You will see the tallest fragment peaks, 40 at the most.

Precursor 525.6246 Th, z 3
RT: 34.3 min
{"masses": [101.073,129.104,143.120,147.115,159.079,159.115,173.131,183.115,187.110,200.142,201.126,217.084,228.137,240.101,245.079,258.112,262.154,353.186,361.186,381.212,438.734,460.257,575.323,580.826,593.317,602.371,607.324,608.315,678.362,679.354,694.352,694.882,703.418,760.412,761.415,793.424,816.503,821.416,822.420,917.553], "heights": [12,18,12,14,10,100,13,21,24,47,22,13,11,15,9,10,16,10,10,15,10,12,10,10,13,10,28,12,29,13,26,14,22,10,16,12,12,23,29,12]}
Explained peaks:
  147.115 y1 +K
  602.371 y6
  703.418 y7 +T
  816.503 y8 +L
  917.553 y9 +T
  580.826 y11 2+ +DQ
  694.882 y13 2+ +EV
  187.110 b2 +SV
  129.104 y1-H2O
  159.115 a2
  101.073 Q immonium
Top candidate: SVEVDQTLTGNGVKK [99%]
PTMs: none
Formula: C66H115N19O25
Share of listed intensity explained: 34%
Bond coverage: 7 of 14
From protein: Aldehyde-alcohol dehydrogenase (adhE, A0AB35G039)
Taxon: Leuconostoc gelidum
Probable second peptide in the scan: DEQAFVEGR/2 at m/z 525.76, with b2 245.079, y3 361.186, y4 460.257, y5 607.324, y6 678.362

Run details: Sample conditions: material: bacterial cells; medium: meat simulation medium; time: exponential growth phase. For digestion, trypsin was used. The instrument was Q Exactive HF-X, and the fragmentation method was HCD.